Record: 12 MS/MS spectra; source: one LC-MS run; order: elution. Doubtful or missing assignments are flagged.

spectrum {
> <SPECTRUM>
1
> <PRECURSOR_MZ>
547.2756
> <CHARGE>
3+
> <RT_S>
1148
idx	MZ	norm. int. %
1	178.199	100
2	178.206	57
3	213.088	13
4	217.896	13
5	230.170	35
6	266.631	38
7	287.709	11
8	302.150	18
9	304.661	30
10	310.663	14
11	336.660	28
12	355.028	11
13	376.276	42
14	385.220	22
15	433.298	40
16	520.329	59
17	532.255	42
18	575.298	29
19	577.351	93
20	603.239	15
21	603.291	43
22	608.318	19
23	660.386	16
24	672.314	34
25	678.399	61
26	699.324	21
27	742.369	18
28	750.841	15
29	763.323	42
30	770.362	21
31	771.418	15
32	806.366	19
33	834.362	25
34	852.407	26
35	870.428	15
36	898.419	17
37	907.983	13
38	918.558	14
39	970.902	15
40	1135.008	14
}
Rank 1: RDLM[+15.9949]AC[+57.0215]AQTGSGK[+229.1629]
Estimated probability: 0.99
Next best: -
Precursor error: +1.8 ppm
Peak labels:
cleaved tag: 230.170
b4 2+: 266.631
b5 2+: 302.150
y1: 376.276
b3: 385.220
y2: 433.298
y3: 520.329
b4: 532.255
a5: 575.298
y4: 577.351
b5: 603.291
y5-H2O: 660.386
y5: 678.399
b6-CH4SO: 699.324
b6: 763.323
b7-CH4SO: 770.362
a7: 806.366
b7: 834.362
b8-CH4SO: 898.419

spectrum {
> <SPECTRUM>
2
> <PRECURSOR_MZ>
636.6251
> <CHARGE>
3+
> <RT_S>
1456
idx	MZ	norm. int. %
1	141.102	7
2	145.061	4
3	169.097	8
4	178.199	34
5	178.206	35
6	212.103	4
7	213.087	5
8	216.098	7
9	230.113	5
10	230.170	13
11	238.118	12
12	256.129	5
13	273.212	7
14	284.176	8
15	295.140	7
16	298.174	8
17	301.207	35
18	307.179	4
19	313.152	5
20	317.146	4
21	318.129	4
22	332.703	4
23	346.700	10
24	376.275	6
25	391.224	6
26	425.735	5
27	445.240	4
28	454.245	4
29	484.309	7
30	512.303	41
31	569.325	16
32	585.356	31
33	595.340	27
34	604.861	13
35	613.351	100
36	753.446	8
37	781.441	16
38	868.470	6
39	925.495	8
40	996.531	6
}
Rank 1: [+229.1629]-APNTPASGANGDGSM[+15.9949]SQT
Estimated probability: 0.90
Next best: -
Precursor error: +0.3 ppm; Protein's organism: Achromobacter lyticus; Peptide ends: one end was not made by the enzyme
Peak labels:
PA-CO internal: 141.102
SG internal: 145.061
PA internal: 169.097
PN internal: 212.103
NT internal: 216.098
y2-H2O: 230.113
cleaved tag: 230.170
PAS-H2O internal: 238.118
PAS internal: 256.129
a1: 273.212
PNT-H2O internal: 295.140
b1: 301.207
PNT internal: 313.152
y3-H2O: 317.146
y3-NH3: 318.129
a3: 484.309
b3: 512.303
a4: 585.356
b4-H2O: 595.340
b4: 613.351
a6: 753.446
b6: 781.441
b7: 868.470
b8: 925.495
b9: 996.531

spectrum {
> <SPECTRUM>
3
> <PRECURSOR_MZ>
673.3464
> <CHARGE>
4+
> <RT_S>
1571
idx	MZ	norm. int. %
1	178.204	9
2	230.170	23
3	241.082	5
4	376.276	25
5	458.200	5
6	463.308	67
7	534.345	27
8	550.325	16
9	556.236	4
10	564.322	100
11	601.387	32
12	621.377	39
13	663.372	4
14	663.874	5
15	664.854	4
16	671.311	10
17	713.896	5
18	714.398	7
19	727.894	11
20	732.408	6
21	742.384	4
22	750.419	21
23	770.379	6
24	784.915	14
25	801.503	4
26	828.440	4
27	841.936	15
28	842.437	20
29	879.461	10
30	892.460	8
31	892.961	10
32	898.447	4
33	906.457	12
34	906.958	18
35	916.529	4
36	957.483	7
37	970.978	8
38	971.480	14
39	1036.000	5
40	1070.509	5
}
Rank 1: ADRDAAAVK[+229.1629]PTENNEEESASK[+229.1629]
Estimated probability: 0.99
Next best: -
Precursor error: +0.2 ppm; Protein's organism: Mus musculus
Peak labels:
cleaved tag: 230.170
y1: 376.276
b4: 458.200
y2: 463.308
y3: 534.345
PTENN internal: 556.236
b9 2+: 564.322
y4: 621.377
b11 2+: 663.372
b11 2+ 13C: 663.874
b7: 671.311
b12 2+: 727.894
y5-H2O: 732.408
a8: 742.384
y5: 750.419
b8: 770.379
b13 2+: 784.915
b14 2+: 841.936
b14 2+ 13C: 842.437
y6: 879.461
b15 2+: 906.457
b15 2+ 13C: 906.958
b16 2+: 970.978
b16 2+ 13C: 971.480
b18-NH3 2+: 1070.509

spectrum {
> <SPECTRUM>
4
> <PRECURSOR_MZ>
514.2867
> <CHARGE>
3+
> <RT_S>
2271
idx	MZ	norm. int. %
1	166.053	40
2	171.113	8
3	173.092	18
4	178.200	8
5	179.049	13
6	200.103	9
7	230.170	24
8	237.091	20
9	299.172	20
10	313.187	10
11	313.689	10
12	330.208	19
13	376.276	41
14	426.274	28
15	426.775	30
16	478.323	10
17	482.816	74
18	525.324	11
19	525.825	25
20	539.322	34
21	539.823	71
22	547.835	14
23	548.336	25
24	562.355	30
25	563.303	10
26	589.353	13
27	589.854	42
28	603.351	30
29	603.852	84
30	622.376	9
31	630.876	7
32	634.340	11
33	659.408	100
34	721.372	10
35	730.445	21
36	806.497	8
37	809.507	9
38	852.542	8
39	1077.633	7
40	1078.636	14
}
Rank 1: [+229.1629]-K[+229.1629]YTPEQVAM[+15.9949]
Estimated probability: 0.99
Next best: -
Precursor error: +0.7 ppm; Protein's organism: Mus musculus; Peptide ends: one end was not made by the enzyme
Peak labels:
y1: 166.053
y2-CH4SO: 173.092
cleaved tag: 230.170
y2: 237.091
b3 2+: 426.274
b5 2+: 539.322
b6 2+: 603.351
b5: 1077.633

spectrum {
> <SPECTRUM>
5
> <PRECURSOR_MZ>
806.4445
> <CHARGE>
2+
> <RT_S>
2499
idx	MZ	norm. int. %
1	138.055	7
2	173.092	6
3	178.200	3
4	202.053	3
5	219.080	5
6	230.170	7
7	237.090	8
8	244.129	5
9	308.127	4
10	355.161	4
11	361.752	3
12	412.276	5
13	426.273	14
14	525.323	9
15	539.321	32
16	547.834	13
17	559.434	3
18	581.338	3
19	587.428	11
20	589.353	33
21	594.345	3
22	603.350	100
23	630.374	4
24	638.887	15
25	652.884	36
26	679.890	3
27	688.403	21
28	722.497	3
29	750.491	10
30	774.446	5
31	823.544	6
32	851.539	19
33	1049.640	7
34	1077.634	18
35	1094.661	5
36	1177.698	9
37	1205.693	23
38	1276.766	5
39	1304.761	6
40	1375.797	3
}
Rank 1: [+229.1629]-K[+229.1629]YTPEQVAM[+15.9949]A
Estimated probability: 0.99
Next best: -
Precursor error: +0.0 ppm; Protein's organism: Mus musculus; Peptide ends: one end was not made by the enzyme
Peak labels:
y2-CH4SO: 173.092
y2-H2O: 219.080
cleaved tag: 230.170
y2: 237.090
y3-CH4SO: 244.129
y3: 308.127
PEQ internal: 355.161
b5 2+: 539.321
a1: 559.434
b1: 587.428
b6-H2O 2+: 594.345
b6 2+: 603.350
b7 2+: 652.884
b8-NH3 2+: 679.890
b8 2+: 688.403
a2: 722.497
b2: 750.491
precursor-CH4SO 2+: 774.446
a3: 823.544
b3: 851.539
a5: 1049.640
b5: 1077.634
a6: 1177.698
b6: 1205.693
a7: 1276.766
b7: 1304.761
b8: 1375.797

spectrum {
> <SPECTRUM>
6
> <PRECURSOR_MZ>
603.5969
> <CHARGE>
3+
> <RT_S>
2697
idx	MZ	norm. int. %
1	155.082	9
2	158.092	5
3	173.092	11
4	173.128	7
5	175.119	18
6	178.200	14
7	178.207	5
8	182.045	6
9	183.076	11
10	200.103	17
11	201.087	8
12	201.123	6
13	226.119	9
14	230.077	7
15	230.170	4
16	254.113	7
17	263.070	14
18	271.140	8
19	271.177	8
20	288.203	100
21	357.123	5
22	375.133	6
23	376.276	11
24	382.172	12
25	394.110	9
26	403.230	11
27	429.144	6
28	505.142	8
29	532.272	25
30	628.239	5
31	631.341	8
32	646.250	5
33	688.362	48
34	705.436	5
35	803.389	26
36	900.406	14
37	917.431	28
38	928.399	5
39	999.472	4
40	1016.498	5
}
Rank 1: EAAQMDM[+15.9949]VNDGVEDLR
Estimated probability: 0.95
Next best: -
Precursor error: -1.5 ppm; Protein's organism: Mus musculus
Peak labels:
y1-NH3: 158.092
a2: 173.092
y1: 175.119
b2-H2O: 183.076
AQ internal: 200.103
b2: 201.087
ND internal: 230.077
b3-H2O: 254.113
DM[+15.9949] internal: 263.070
AAQ internal: 271.140
y2-NH3: 271.177
y2: 288.203
QMD internal: 375.133
b4-H2O: 382.172
MDM[+15.9949] internal: 394.110
y3: 403.230
y4: 532.272
b6-H2O: 628.239
y5: 631.341
b6: 646.250
y6: 688.362
y7: 803.389
y8-NH3: 900.406
y8: 917.431
y9-NH3: 999.472
y9: 1016.498

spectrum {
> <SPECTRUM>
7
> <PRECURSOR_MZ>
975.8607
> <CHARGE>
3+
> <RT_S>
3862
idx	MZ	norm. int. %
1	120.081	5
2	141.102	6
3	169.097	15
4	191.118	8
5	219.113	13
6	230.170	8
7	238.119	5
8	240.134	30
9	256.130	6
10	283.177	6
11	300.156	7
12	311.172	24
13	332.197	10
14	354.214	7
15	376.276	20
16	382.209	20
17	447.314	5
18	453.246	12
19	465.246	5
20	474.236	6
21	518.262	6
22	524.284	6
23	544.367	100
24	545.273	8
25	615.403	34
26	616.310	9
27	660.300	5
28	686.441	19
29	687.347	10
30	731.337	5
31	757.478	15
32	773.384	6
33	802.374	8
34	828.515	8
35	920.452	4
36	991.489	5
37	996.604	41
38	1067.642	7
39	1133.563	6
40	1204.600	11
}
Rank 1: AFLADPSAFAAAAPAAAATTAAPAAAAAPAK[+229.1629]
Estimated probability: 0.99
Next best: -
Precursor error: +0.1 ppm; Protein's organism: Mus musculus
Peak labels:
F immonium: 120.081
AP-CO internal: 141.102
AP internal: 169.097
a2: 191.118
b2: 219.113
cleaved tag: 230.170
PSA-H2O internal: 238.119
AAP internal: 240.134
PSA internal: 256.130
LAD internal: 300.156
AAAP internal: 311.172
b3: 332.197
y1: 376.276
PAAAA internal: 382.209
y2: 447.314
PAAAAA internal: 453.246
PSAFA internal: 474.236
b5: 518.262
y3: 544.367
PSAFAA internal: 545.273
y4: 615.403
y5: 686.441
y6: 757.478
b8: 773.384
y7: 828.515
b9: 920.452
b10: 991.489
y9: 996.604
y10: 1067.642
b12: 1133.563
b13: 1204.600

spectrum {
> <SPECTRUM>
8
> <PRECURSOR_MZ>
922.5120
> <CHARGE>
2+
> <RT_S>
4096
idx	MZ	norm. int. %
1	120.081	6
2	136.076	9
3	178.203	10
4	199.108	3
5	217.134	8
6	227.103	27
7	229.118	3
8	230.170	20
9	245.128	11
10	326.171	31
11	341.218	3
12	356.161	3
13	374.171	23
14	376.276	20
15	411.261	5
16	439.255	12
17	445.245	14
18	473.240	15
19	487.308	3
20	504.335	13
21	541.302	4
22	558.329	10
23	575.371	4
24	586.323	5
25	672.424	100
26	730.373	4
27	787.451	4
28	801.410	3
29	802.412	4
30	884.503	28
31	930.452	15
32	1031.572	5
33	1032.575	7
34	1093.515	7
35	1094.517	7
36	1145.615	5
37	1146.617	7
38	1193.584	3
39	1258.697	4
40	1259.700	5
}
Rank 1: FPEVIINFPDPAQK[+229.1629]
Estimated probability: 0.99
Next best: -
Precursor error: +0.6 ppm; Protein's organism: Mus musculus
Peak labels:
F immonium: 120.081
PE-CO internal: 199.108
a2: 217.134
PE internal: 227.103
EV internal: 229.118
cleaved tag: 230.170
b2: 245.128
PEV internal: 326.171
IIN internal: 341.218
b3-H2O: 356.161
b3: 374.171
y1: 376.276
PEVI internal: 439.255
a4: 445.245
b4: 473.240
y2-NH3: 487.308
y2: 504.335
a5: 558.329
y3: 575.371
b5: 586.323
y4: 672.424
y5: 787.451
y6: 884.503
y7: 1031.572
y8: 1145.615
y8 13C: 1146.617
y9: 1258.697
y9 13C: 1259.700

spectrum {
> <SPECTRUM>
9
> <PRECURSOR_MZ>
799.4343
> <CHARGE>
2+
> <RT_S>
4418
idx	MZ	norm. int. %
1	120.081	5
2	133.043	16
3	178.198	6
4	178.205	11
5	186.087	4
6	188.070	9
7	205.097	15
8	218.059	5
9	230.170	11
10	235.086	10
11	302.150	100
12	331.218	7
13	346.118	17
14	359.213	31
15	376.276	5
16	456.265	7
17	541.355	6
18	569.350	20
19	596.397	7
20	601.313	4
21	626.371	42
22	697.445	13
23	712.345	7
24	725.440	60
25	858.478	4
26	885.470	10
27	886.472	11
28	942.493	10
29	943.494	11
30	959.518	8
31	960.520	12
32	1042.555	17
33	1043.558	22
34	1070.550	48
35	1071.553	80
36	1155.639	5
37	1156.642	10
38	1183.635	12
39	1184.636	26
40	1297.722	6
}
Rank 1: [+229.1629]-EPIGVC[+57.0215]GQIIPW
Estimated probability: 0.99
Next best: -
Precursor error: +0.2 ppm; Peptide ends: one end was not made by the enzyme
Peak labels:
C(cam) immonium: 133.043
GQ internal: 186.087
y1: 205.097
C[+57.0215]G internal: 218.059
cleaved tag: 230.170
y2: 302.150
a1: 331.218
C[+57.0215]GQ internal: 346.118
b1: 359.213
b2: 456.265
a3: 541.355
b3: 569.350
b4: 626.371
a5: 697.445
b5: 725.440
b6: 885.470
b6 13C: 886.472
b7: 942.493
b7 13C: 943.494
a8: 1042.555
a8 13C: 1043.558
b8: 1070.550
a9: 1155.639
b9: 1183.635

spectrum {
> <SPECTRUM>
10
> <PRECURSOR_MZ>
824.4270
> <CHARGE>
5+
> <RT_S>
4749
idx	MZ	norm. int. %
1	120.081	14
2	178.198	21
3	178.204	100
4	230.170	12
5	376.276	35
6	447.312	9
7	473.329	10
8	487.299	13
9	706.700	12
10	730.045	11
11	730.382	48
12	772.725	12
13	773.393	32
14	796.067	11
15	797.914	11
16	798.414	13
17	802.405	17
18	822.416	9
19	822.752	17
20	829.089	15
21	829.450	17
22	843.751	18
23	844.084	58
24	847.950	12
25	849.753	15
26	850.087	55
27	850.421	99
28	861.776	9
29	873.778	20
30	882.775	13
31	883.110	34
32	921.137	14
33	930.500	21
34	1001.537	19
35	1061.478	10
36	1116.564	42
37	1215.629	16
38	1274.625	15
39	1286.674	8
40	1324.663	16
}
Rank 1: [+229.1629]-M[+15.9949]K[+229.1629]PEFESAAEVLHGDAESSGVLAAVDATVNEALAGR at M+2
Estimated probability: 0.85
Next best: -
Protein's organism: Mus musculus
Peak labels:
F immonium: 120.081
cleaved tag: 230.170
y5: 487.299
y7: 730.382
b17 3+: 772.725
b10 2+: 797.914
b10 2+ 13C: 798.414
y8: 829.450
b20 3+: 849.753
b20 3+ 13C: 850.087
b20 3+ 13C2: 850.421
b21 3+: 882.775
b21 3+ 13C: 883.110
y9: 930.500
y10: 1001.537
y11: 1116.564
y12: 1215.629
y13: 1286.674

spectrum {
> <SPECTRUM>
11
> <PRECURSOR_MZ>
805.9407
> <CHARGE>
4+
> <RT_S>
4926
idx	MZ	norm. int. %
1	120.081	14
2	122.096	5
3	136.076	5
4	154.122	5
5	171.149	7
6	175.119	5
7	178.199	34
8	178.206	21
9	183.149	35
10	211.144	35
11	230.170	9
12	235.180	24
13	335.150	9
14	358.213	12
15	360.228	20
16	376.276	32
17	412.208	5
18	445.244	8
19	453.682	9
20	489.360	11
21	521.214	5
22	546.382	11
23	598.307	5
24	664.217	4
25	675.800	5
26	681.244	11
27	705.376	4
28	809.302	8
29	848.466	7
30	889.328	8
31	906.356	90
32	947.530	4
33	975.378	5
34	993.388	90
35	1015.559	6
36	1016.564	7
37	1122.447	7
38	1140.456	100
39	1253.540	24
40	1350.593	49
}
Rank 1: TQDVEYMFGVVGIPVTEIALAAQELGIK[+229.1629]
Estimated probability: 0.60
Next best: -
Peak labels:
F immonium: 120.081
Y immonium: 136.076
cleaved tag: 230.170
y1: 376.276
y2: 489.360
y3: 546.382

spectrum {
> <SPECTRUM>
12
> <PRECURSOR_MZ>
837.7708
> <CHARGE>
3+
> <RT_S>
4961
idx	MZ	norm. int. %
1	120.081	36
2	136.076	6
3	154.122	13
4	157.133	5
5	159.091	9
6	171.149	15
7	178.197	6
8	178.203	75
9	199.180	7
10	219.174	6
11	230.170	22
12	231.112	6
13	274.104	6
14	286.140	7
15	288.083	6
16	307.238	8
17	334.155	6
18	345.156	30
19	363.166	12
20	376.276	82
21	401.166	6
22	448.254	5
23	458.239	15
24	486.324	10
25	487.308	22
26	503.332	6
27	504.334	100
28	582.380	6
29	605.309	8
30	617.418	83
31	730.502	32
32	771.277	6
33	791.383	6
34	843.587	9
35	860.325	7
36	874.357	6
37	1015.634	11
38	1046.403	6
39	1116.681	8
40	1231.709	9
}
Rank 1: GGFTIFWADDGLDTGDLLLQK[+229.1629]
Estimated probability: 0.90
Next best: -
Precursor error: +0.4 ppm; Protein's organism: Mus musculus
Peak labels:
F immonium: 120.081
W immonium: 159.091
cleaved tag: 230.170
DTG internal: 274.104
DGL internal: 286.140
DDG internal: 288.083
FW internal: 334.155
b4-H2O: 345.156
b4: 363.166
y1: 376.276
DDGL internal: 401.166
b5-H2O: 458.239
y2-H2O: 486.324
y2-NH3: 487.308
y2: 504.334
b6-H2O: 605.309
y3: 617.418
y4: 730.502
b7-H2O: 791.383
y5: 843.587
y7: 1015.634
y8: 1116.681
y9: 1231.709

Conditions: Origin (species): Mus musculus. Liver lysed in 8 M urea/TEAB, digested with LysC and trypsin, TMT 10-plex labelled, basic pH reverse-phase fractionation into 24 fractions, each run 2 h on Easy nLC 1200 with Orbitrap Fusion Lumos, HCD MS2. Sample details: run type: fraction series; material: liver; genotype: Hlcs floxed; time: 24 h fasted; tmt mix: eGFP-injected control and iCre-injected Hlcs liver knockout; fraction: 4. The digesting enzyme was trypsin. Spectra from Orbitrap Fusion Lumos, fragmentation method HCD.